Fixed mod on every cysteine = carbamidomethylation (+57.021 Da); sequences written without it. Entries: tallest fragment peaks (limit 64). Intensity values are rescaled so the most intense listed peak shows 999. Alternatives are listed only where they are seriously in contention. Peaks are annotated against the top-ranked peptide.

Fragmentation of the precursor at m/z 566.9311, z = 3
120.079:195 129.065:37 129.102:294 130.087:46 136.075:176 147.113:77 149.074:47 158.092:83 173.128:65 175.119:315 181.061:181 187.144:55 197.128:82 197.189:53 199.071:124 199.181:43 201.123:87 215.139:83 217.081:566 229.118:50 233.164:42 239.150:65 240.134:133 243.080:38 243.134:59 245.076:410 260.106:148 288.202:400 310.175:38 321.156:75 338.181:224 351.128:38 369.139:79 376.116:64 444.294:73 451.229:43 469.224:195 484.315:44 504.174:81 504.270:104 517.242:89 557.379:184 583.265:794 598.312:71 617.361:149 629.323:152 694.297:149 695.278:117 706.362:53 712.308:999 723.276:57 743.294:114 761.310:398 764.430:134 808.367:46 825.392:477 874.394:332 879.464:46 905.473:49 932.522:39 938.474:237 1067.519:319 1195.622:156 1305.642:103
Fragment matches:
ion	m/z
imm Y	136.075
y1-NH3	158.092
y1	175.119
internal-EL-CO	215.139
a2	217.081
internal-EL	243.134
b2	245.076
internal-MQ	260.106
y2-NH3	321.156
y2	338.181
b3	376.116
y3	469.224
internal-KELL	484.315
b4	504.174
internal-EMQK	517.242
y4	583.265
y9++	598.312
y5-H2O	694.297
y5-NH3	695.278
y5	712.308
b6-H2O	743.294
b6	761.310
y6-NH3	808.367
y6	825.392
b7	874.394
y7	938.474
y8	1067.519
y9	1195.622
Sequence: DEMQKELLENMYR
Assignment confidence: firm, 99%
Elemental formula: C71H115N19O25S2 | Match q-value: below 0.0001 | Protein: Vacuolar protein sorting-associated protein 1 (SMACR_04485, A0A8S8ZX08) | Location: 655-667 | Protein's organism: Sordaria macrospora | Observed mass: 1697.771 Da | Order not shown by the fragments: D1-E2

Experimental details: Origin (species): Sordaria macrospora. Experimental condition: strain: R19027 (wild type); genotype: wild type; genome: PRJNA391581; material: mycelium; time: 7 days; medium: BMM liquid medium; method: trypsin digestion, pH 8. The protease here was trypsin.